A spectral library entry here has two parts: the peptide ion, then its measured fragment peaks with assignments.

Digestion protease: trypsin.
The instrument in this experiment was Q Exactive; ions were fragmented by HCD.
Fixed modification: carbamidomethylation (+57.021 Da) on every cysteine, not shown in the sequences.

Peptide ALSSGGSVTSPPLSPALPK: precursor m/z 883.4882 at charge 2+
102.170 = 3 | 110.072 = 7 | 129.103 = 3 [y1-H2O] | 130.066 = 8 | 136.076 = 6 | 147.113 = 5 [y1] | 157.134 = 9 [a2] | 175.087 = 20 | 175.119 = 11 | 185.128 = 11 [b2]
185.165 = 67 | 187.108 = 2 | 213.160 = 31 | 226.155 = 3 [y2-H2O] | 244.166 = 37 [y2] | 251.150 = 3 | 254.151 = 2 [b3-H2O] | 255.077 = 8 | 262.119 = 12 | 272.103 = 5
272.162 = 5 [b3] | 273.086 = 5 | 278.113 = 7 | 282.182 = 3 [int. PAL] | 289.114 = 2 [int. SSGG] | 289.161 = 6 | 290.114 = 28 | 297.156 = 3 | 300.192 = 8 | 301.517 = 7
338.150 = 3 | 341.182 = 3 [b4-H2O] | 358.136 = 2 | 366.148 = 2 | 376.147 = 3 | 376.195 = 26 | 395.229 = 3 [int. SPPL] | 397.207 = 2 | 439.194 = 2 | 453.177 = 5
457.205 = 5 | 460.286 = 3 [y9²⁺] | 484.254 = 6 | 502.269 = 2 | 524.247 = 3 | 525.341 = 24 [y5] | 539.257 = 10 | 540.246 = 2 | 542.255 = 9 [b7-H2O] | 560.268 = 6 [b7]
563.319 = 2 [int. PPLSPA] | 576.259 = 2 | 596.278 = 38 | 596.983 = 3 | 612.373 = 13 [y6] | 623.312 = 3 | 641.324 = 8 [b8-H2O] | 648.411 = 2 | 676.407 = 17 | 677.402 = 5
724.798 = 3 | 725.295 = 5 | 742.365 = 2 [b9-H2O] | 743.348 = 38 | 760.384 = 3 [b9] | 763.433 = 6 | 811.400 = 3 | 822.506 = 8 [y8] | 829.408 = 6 [b10-H2O] | 847.412 = 3 [b10]
864.475 = 8 | 872.383 = 15 | 894.471 = 3 | 902.511 = 2 | 919.561 = 100 [y9] | 986.432 = 31 | 1006.596 = 39 [y10] | 1084.433 = 5 | 1092.614 = 6 | 1101.462 = 55
1107.641 = 58 [y11] | 1115.424 = 2 | 1206.717 = 14 [y12] | 1207.703 = 9 | 1246.491 = 3 | 1247.501 = 6 | 1262.500 = 5 | 1264.523 = 47 | 1278.498 = 8 | 1293.736 = 9 [y13]
1350.756 = 8 [y14] | 1407.772 = 8 [y15] | 1408.799 = 3 | 1466.575 = 8 | 1535.614 = 2 | 1536.591 = 2 | 1537.606 = 3 | 1553.635 = 34 | 1555.608 = 17 | 1581.853 = 3 [y17]
Confidence: confident

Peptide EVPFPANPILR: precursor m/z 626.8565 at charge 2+
102.055 = 2 [a1] | 104.053 = 6 | 110.072 = 19 | 120.081 = 19 [F immonium] | 129.103 = 2 | 130.050 = 2 | 136.076 = 3 | 141.103 = 2 | 143.118 = 12 | 147.113 = 2
156.077 = 41 | 169.098 = 7 | 169.134 = 5 | 171.114 = 7 | 173.129 = 5 | 175.120 = 6 [y1] | 183.113 = 8 | 185.165 = 2 | 187.072 = 11 | 201.124 = 28 [a2]
201.144 = 2 | 211.109 = 2 [b2-H2O] | 215.140 = 2 | 217.134 = 58 | 225.197 = 1 | 229.119 = 9 [b2] | 243.134 = 2 | 245.129 = 25 | 253.094 = 5 | 255.146 = 10
258.145 = 2 | 283.141 = 6 [int. PAN] | 294.645 = 3 | 300.155 = 4 | 301.508 = 4 | 308.162 = 4 [b3-H2O] | 316.133 = 4 | 325.190 = 1 [int. NPI] | 349.686 = 4 | 350.220 = 9
353.220 = 1 | 356.193 = 8 | 371.232 = 4 | 378.198 = 3 | 383.679 = 2 | 390.740 = 37 [y7²⁺] | 392.194 = 3 | 415.201 = 2 | 431.200 = 2 | 434.740 = 1
444.220 = 7 | 457.241 = 19 | 464.272 = 6 [y8²⁺] | 465.245 = 6 | 493.753 = 2 | 498.342 = 9 [y4] | 512.804 = 6 [y9²⁺] | 513.298 = 4 | 514.223 = 4 | 570.277 = 2
571.227 = 8 | 579.293 = 7 | 588.281 = 24 | 597.272 = 5 | 612.385 = 8 [y5] | 615.284 = 4 | 633.299 = 2 | 656.317 = 4 | 667.282 = 2 | 670.305 = 3
683.428 = 7 [y6] | 684.310 = 10 | 696.341 = 3 | 698.364 = 2 | 701.366 = 7 | 712.306 = 5 | 714.350 = 8 | 726.357 = 11 | 732.362 = 4 | 755.385 = 4 [b7]
758.390 = 15 | 765.353 = 2 | 766.350 = 8 | 780.474 = 100 [y7] | 783.379 = 60 | 797.398 = 3 | 868.466 = 11 | 869.424 = 8 | 879.434 = 4 | 887.429 = 21
896.464 = 32 | 897.494 = 5 | 927.538 = 9 [y8] | 968.490 = 1 | 982.604 = 3 | 986.500 = 10 | 995.531 = 6 | 1024.595 = 25 [y9] | 1026.586 = 4 | 1181.593 = 2
Confidence: confident